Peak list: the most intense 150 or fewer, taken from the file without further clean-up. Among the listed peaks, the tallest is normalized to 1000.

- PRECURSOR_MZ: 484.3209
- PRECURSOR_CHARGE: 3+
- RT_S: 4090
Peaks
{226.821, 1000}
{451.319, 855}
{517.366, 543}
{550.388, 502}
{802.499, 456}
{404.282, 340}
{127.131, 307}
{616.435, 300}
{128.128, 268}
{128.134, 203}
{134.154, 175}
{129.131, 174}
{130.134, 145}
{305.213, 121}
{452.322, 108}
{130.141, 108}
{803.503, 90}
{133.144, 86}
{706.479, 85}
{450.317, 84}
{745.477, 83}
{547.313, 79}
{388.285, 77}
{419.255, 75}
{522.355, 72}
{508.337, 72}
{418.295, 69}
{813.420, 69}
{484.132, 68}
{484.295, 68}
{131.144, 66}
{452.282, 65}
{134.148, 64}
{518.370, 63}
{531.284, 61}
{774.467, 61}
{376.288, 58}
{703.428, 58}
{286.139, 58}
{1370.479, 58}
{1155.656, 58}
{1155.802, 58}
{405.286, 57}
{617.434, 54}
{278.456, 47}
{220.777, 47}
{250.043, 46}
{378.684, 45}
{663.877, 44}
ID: [TMTpro]-VIVEGVVK[TMTpro] (prob. 99%)
Formula: C55[13C]14H121N11[15N]4O17 | Calculated mass: 1449.9416 Da | Intensity explained: 69% | Cleavages seen: 7 of 7 | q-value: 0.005 | Measured neutral mass: 1449.941 Da | Stretches of unproven order: none
Annotated peaks: 451.319 = y1, 550.388 = y2, 706.479 = y4, 404.282 = b1, 517.366 = b2, 616.435 = b3, 745.477 = b4, 802.499 = b5, 376.288 = a1, 286.139 = int. VEG, 305.213 = intact tag, 127.131 = tag reporter, 128.128 = tag reporter, 128.134 = tag reporter, 129.131 = tag reporter, 130.134 = tag reporter, 130.141 = tag reporter, 131.144 = tag reporter, 133.144 = tag reporter, 134.148 = tag reporter, 134.154 = tag reporter, 405.286 = b1+i, 452.322 = y1+i, 518.370 = b2+i, 617.434 = b3+i, 803.503 = b5+i

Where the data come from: Proteolysis was carried out with trypsin. Note that the instrument was Orbitrap Fusion Lumos.